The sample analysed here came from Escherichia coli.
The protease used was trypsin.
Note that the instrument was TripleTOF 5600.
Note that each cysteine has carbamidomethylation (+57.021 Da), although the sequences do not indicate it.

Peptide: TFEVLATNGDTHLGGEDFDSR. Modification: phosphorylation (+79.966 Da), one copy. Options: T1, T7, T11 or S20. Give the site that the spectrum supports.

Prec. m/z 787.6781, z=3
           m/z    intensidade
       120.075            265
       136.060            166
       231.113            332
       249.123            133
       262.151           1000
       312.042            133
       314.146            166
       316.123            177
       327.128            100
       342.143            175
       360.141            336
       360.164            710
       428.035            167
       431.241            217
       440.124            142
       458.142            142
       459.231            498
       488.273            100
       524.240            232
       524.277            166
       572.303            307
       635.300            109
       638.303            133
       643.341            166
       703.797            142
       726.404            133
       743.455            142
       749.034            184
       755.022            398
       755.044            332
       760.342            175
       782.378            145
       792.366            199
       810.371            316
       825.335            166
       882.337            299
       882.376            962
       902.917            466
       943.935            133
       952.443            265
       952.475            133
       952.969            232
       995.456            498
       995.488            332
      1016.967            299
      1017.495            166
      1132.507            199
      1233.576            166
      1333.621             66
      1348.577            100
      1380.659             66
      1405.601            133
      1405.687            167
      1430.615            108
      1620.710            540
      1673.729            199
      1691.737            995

Ion evidence (y17++ at 902.917, y15 at 1620.710 and y16 at 1691.737) fits T1, not T7. The site that agrees with y17++ at 902.917, y15 at 1620.710 and y16 at 1691.737 is T1 and not T11. T1, not S20, is consistent with y2 at 262.151, y8 at 882.376 and y16 at 1691.737. T1 is the modified position, so the peptide reads T(+79.97)FEVLATNGDTHLGGEDFDSR.

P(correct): 99%
Peak assignments: 262.151 -> y2 +SR, 524.240 -> y4 +FD, 825.335 -> y7 +GED, 882.376 -> y8 +G, 995.456 -> y9 +L, 1132.507 -> y10 +H, 1348.577 -> y12 +DT, 1405.601 -> y13 +G, 1620.710 -> y15 +TN, 1691.737 -> y16 +A, 902.917 -> y17++ +L, 952.443 -> y18++ +V, 635.300 -> y18+++, 1016.967 -> y19++ +E, 1673.729 -> y16-H2O, 231.113 -> b2-H3PO4, 440.124 -> b3-H2O, 459.231 -> b4-H3PO4, 572.303 -> b5-H3PO4, 643.341 -> b6-H3PO4, 943.935 -> b18-H3PO4++, 755.022 -> p-H3PO4+++